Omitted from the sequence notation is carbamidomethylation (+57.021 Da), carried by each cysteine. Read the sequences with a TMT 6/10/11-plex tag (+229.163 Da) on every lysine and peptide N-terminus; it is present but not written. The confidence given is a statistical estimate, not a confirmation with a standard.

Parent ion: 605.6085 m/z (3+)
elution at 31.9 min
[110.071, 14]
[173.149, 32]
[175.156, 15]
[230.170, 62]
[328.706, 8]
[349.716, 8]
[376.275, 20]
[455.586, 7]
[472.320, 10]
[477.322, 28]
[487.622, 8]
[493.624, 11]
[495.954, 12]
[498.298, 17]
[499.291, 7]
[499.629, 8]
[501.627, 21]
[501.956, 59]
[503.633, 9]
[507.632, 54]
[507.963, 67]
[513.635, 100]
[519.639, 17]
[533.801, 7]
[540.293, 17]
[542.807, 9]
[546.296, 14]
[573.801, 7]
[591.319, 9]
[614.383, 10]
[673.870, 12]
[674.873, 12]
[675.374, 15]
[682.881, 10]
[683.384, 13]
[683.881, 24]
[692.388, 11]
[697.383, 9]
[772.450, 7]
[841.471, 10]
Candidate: S[Phospho]RS[Phospho]RS[Phospho]ASHTK (0.50) or S[Phospho]RSRS[Phospho]AS[Phospho]HTK (0.20) or S[Phospho]RS[Phospho]RSAS[Phospho]HTK (0.10) or SRS[Phospho]RS[Phospho]AS[Phospho]HTK (0.05)
Source protein: Serine/arginine-rich splicing factor 10 (SRSF10, O75494); Position in protein: 195-204
Identified fragments (first sequence):
230.170  tag ion
477.322  y2
376.275  y1
110.071  immonium H
614.383  y3
841.471  y6-H3PO4
499.291  y7-H3PO4²⁺
772.450  y5

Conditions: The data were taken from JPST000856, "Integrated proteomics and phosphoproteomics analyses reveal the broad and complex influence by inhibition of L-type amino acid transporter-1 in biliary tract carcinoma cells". Sampled organism(s): Homo sapiens. Recorded for this sample: strain: HuCCT1; material: biliary tract cancer cells; extract: whole proteome. The proteins had been digested by trypsin. MS used: Q Exactive.